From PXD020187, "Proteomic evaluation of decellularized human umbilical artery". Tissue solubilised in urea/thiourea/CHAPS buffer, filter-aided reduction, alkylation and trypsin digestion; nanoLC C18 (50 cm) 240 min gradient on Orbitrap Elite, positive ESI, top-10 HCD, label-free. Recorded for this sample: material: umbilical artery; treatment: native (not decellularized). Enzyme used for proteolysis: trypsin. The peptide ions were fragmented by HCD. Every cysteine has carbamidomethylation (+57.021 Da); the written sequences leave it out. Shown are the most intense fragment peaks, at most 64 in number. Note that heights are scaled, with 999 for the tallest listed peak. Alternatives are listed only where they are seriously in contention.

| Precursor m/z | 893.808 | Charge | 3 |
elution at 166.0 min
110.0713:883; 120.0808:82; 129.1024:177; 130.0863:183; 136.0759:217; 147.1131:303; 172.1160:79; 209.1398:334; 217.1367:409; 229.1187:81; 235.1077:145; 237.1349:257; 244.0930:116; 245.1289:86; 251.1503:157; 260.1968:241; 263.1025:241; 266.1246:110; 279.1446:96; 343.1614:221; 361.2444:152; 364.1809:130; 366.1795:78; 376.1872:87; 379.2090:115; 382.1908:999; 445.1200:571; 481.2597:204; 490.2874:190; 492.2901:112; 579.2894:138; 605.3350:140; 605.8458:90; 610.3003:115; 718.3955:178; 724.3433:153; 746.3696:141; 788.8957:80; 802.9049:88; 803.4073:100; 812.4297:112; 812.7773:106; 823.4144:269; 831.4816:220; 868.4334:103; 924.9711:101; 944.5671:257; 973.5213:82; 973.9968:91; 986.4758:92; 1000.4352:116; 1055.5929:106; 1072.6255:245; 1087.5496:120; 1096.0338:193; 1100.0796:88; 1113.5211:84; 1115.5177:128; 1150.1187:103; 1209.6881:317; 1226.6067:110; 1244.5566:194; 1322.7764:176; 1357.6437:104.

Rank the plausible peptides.
1. MIHVENVYEEILHQILLDETLK - near certain

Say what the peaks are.
H immonium 110.0713, y1-H2O 129.1024, y1-NH3 130.0863, Y immonium 136.0759, y1 147.1131, a2 217.1367, internal VE 229.1187, y4-NH3++ 237.1349, internal EN 244.0930, b2 245.1289, internal IH 251.1503, y2 260.1968, internal HQ 266.1246, internal VEN 343.1614, y3 361.2444, b3-H2O 364.1809, internal HVE 366.1795, internal LHQ 379.2090, b3 382.1908, b4 481.2597, y4 490.2874, internal ILHQ 492.2901, b5 610.3003, y6 718.3955, b6 724.3433, y20+++ 812.4297, b7 823.4144, y7 831.4816, b14++ 868.4334, b15++ 924.9711, y8 944.5671, b8 986.4758, y9-NH3 1055.5929, y9 1072.6255, y18++ 1100.0796, b9 1115.5177, y10 1209.6881, b10 1244.5566, y11 1322.7764, b11 1357.6437